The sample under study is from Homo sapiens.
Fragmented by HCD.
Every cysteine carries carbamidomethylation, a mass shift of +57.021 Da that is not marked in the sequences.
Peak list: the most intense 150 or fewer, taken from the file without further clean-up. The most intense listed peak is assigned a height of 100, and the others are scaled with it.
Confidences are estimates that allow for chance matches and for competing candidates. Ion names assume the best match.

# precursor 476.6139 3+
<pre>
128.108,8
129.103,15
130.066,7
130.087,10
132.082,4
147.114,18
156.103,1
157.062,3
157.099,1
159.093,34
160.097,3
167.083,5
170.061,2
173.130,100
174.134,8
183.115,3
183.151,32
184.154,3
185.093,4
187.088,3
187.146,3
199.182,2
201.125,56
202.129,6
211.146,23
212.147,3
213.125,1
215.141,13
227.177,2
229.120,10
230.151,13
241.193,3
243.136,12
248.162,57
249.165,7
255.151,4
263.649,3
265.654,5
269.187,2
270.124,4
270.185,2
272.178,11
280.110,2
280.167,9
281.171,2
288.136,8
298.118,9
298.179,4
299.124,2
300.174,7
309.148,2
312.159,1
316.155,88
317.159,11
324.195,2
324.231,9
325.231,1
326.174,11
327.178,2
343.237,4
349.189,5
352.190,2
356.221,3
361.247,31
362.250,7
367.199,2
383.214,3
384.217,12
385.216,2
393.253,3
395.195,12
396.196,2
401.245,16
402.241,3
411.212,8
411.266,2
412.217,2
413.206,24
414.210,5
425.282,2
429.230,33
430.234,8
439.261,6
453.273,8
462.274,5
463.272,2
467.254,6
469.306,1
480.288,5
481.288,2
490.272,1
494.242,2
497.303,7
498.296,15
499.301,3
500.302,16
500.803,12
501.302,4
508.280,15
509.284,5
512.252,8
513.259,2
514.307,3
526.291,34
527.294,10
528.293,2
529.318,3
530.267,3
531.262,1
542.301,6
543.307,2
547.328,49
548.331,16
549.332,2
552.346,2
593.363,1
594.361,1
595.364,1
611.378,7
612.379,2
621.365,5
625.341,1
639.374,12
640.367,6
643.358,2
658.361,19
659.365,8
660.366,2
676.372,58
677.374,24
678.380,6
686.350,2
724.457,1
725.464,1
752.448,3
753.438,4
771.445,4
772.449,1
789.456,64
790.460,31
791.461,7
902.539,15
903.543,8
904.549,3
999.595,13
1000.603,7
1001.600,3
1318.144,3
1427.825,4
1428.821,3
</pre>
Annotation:
y1: 147.11
y2: 248.16
y3: 361.25
y4: 547.33
y5: 676.37
y6: 789.46
y7: 902.54
y8: 999.60
y8++: 500.30
b2: 201.13
b3: 316.16
b5: 526.29
b6: 639.37
y1-H2O: 129.10
y1-NH3: 130.09
y2-H2O: 230.15
y3-H2O: 343.24
y4-H2O: 529.32
y4-NH3++: 265.65
y5-H2O: 658.36
y6-H2O: 771.45
b2-H2O: 183.12
b5-H2O: 508.28
b6-H2O: 621.37
a2: 173.13
a5: 498.30
a6: 611.38
precursor: 1427.83
int LP-CO: 183.15
int LT-CO: 187.15
int LL-CO: 199.18
int LP: 211.15
int LT: 215.14
int LL: 227.18
int ID: 229.12
int LE: 243.14
int WL-CO: 272.18
int WL: 300.17
int LPL: 324.23
int DLP: 326.17
int LLE: 356.22
int IDLP: 439.26
int PLLE: 453.27
int EWLT: 530.27
int LLEW: 542.30
imm W: 159.09
imm W iso1: 160.10
a2 iso1: 174.13
int LP-CO iso1: 184.15
b2 iso1: 202.13
int LP iso1: 212.15
y2 iso1: 249.17
b3 iso1: 317.16
int LPL iso1: 325.23
int DLP iso1: 327.18
y3 iso1: 362.25
a5 iso1: 499.30
y8++ iso1: 500.80
y8++ iso2: 501.30
b5-H2O iso1: 509.28
b5 iso1: 527.29
b5 iso2: 528.29
int LLEW iso1: 543.31
y4 iso1: 548.33
y4 iso2: 549.33
a6 iso1: 612.38
y5-H2O iso1: 659.37
y5-H2O iso2: 660.37
y5 iso1: 677.37
y5 iso2: 678.38
y6-H2O iso1: 772.45
y6 iso1: 790.46
y6 iso2: 791.46
y7 iso1: 903.54
y7 iso2: 904.55
y8 iso1: 1000.60
y8 iso2: 1001.60
precursor iso1: 1428.82
Candidate: SIDLPLLEWLTK - 99%
Mods: none; Theoretical neutral mass: 1426.8072 Da; Precursor error: +8.9 ppm; Protein match: Guanine deaminase (GDA, Q9Y2T3); Species: Homo sapiens